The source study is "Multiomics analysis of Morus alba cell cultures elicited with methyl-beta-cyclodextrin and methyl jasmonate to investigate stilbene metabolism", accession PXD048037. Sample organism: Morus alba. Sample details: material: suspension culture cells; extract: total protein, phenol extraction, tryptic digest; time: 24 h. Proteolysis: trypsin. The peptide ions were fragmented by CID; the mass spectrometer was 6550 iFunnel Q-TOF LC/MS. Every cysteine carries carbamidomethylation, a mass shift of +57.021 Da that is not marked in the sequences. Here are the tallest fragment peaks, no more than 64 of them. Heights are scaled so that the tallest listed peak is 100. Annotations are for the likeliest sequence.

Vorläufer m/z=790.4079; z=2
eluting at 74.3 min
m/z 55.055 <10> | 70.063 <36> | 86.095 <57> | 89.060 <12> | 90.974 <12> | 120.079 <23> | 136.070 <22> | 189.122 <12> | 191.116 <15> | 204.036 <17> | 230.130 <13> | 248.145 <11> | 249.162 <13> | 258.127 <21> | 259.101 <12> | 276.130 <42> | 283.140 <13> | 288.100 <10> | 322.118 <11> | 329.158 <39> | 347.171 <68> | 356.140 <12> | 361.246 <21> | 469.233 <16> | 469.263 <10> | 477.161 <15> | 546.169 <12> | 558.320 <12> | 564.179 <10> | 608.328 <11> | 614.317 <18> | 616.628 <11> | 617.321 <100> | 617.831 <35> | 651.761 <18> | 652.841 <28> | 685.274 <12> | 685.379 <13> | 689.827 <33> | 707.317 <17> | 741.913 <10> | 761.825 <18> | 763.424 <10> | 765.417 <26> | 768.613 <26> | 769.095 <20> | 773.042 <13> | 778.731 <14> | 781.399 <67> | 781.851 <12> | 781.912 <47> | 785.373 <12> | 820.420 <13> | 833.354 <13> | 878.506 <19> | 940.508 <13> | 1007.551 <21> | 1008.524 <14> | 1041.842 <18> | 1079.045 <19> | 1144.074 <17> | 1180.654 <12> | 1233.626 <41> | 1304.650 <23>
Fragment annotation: y3 = 361.246, y7 = 765.417, y8 = 878.506, y9 = 1007.551, y11 = 1233.626, y11^2 = 617.321, y12^2 = 652.841, b2 = 276.130, b3 = 347.171, y11-H2O^2 = 608.328, b2-H2O = 258.127, b3-H2O = 329.158, b6-NH3 = 685.274, precursor-H2O^2 = 781.399, internal PEEI = 469.233, imm. P = 70.063, imm. L/I = 86.095, imm. F = 120.079
Possible peptides:
- QFAPEEISSMVLTK [0.90]
PTMs: none
Matched intensity: 47%
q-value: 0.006
Source protein: Heat shock cognate 70 kDa protein (L484_018080, W9R5S6)
Stretches of unproven order: Q1-F2, P4-E5, S8-V11, L12-K14